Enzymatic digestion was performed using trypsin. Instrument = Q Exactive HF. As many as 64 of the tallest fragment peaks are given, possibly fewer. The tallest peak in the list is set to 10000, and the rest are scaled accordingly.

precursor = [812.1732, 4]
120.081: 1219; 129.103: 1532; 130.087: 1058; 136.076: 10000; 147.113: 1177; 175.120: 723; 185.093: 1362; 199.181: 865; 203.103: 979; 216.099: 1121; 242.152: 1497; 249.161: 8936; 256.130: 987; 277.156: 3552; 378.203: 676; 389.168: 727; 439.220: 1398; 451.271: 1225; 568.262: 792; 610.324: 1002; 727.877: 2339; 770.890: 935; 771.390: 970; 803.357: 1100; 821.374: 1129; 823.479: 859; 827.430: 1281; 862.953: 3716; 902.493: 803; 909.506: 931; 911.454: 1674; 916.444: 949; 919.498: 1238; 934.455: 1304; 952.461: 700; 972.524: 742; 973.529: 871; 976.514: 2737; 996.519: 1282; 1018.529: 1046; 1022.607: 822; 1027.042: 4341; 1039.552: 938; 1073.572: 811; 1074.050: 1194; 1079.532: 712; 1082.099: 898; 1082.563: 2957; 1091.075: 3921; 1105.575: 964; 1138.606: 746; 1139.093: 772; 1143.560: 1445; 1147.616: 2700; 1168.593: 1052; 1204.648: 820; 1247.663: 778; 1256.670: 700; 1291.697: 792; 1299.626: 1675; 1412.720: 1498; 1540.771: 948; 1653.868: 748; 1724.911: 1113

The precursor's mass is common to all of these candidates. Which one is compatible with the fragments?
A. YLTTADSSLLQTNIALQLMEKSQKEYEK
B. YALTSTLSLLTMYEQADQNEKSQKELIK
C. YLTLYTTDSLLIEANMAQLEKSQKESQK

Option A. b and y ions with a match: 23 for A, 1 for B and 4 for C.

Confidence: 0.99
Identified fragments:
y1: 147.113
y3: 439.220
y4: 568.262
y7: 911.454
y8: 1039.552
y9: 1168.593
y10: 1299.626
y11: 1412.720
y12: 1540.771
y12(2+): 770.890
y13: 1653.868
y13(2+): 827.430
y14: 1724.911
y14(2+): 862.953
y15(2+): 919.498
y16(2+): 976.514
y17(2+): 1027.042
y18(2+): 1091.075
y19(2+): 1147.616
y21(2+): 1247.663
b2: 277.156
b3: 378.203
b9: 952.461
y1-H2O: 129.103
y1-NH3: 130.087
y17-NH3(2+): 1018.529
y18-NH3(2+): 1082.563
y19-H2O(2+): 1138.606
y19-NH3(2+): 1139.093
b8-H2O: 821.374
b9-H2O: 934.455
a2: 249.161
int(TT-H2O): 185.093
int(TT): 203.103
int(TN): 216.099
int(LQ): 242.152
int(TTAD): 389.168
imm. Y: 136.076
y12(2+)+i: 771.390